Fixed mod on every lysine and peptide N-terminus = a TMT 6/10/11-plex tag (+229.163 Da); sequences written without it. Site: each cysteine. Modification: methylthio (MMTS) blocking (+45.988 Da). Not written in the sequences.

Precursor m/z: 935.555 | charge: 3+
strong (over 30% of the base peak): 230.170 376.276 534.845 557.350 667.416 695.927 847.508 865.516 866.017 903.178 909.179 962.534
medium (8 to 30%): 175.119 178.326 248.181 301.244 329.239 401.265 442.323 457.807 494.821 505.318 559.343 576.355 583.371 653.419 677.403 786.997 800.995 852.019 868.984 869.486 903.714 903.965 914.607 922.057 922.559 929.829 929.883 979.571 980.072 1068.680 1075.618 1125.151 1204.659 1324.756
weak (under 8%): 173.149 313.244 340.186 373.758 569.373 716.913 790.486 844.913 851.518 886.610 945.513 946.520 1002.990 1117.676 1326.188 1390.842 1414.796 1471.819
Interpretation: VLDKPGPPAGPLEIN[Deamidated]GLTAEK
Assignment confidence: 0.99
Also possible: none
Modified residues: deamidation on N15; Calculated monoisotopic mass: 2803.6304 Da; Intensity explained: 71%; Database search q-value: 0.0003; From protein: Titin (Ttn, A2ASS6); Protein's organism: Mus musculus; Neutral mass: 2803.643 Da; Order not shown by the fragments: P5-G6, P8-A9, P11-L12
Assignments:
230.170,intact tag
301.244,a1
329.239,b1
340.186,int. PLE
376.276,y1
442.323,b2
457.807,b4(2+)
505.318,y2
534.845,b6(2+)
557.350,b3
576.355,y3
583.371,b7(2+)
667.416,b9(2+)
677.403,y4
695.927,b10(2+)
790.486,y5
800.995,b12(2+)
847.508,y6
865.516,b13(2+)
866.017,b13(2+) 13C
868.984,y15(2+)
869.486,y15(2+) 13C
886.610,a4
914.607,b4
922.057,b14(2+)
922.559,b14(2+) 13C
929.883,prec-17(3+)
945.513,y7-17
946.520,y7-17 13C
962.534,y7
979.571,b15(2+)
1068.680,b6
1075.618,y8
1204.659,y9
1390.842,b10
1414.796,y11
1471.819,y12

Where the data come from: Species sampled: Mus musculus. The sample: strain: C57BL/6J; material: quadriceps muscle; extract: TiO2 phosphopeptide enrichment (acetyl-lysine flow-through); sex: male; mixed groups: young, aged, aged + Corylin, pooled reference. Protein cleavage by trypsin. Source instrument: Orbitrap Fusion Lumos.